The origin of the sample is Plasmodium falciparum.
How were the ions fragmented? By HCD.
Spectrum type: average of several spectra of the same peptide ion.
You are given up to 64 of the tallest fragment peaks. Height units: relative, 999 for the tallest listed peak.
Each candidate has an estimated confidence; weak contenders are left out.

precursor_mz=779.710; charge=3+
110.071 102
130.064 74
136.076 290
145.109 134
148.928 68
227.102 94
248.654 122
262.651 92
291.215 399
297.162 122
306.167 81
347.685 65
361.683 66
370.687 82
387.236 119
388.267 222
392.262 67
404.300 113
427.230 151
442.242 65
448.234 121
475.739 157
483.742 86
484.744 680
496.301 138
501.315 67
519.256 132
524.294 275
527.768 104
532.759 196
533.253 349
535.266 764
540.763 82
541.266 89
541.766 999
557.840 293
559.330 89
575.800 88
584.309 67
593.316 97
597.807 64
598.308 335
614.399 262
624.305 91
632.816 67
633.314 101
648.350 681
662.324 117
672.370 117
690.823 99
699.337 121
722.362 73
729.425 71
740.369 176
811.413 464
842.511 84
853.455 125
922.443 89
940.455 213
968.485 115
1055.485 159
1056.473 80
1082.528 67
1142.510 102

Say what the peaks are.
110.07 imm H
136.08 imm Y
145.11 cleaved tag
262.65 b3++
297.16 b4-H2O++
306.17 b4++
361.68 b5-H2O++
370.69 b5++
387.24 b2
427.23 b6++
448.23 y3
475.74 b7-H2O++
484.74 b7++
496.30 a3
524.29 b3
532.76 b8-H2O++
533.25 b8-NH3++
535.27 y4
541.77 b8++
593.32 b4-H2O
598.31 b9++
632.82 b10-H2O++
633.31 b10-NH3++
648.35 y5
690.82 b11-NH3++
699.34 b11++
722.36 b5-H2O
740.37 b5
811.41 y6
853.46 b6
922.44 y7-H2O
940.46 y7
968.49 b7
1055.49 y8
1056.47 y8 isotope
1082.53 b8
1142.51 y9

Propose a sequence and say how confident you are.
(itraq4)-ELHSELDNLSDEYLSC(cam)LR
Confidence in the match: firm

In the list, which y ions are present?
y3, y4, y5, y6, y7, y8 and y9.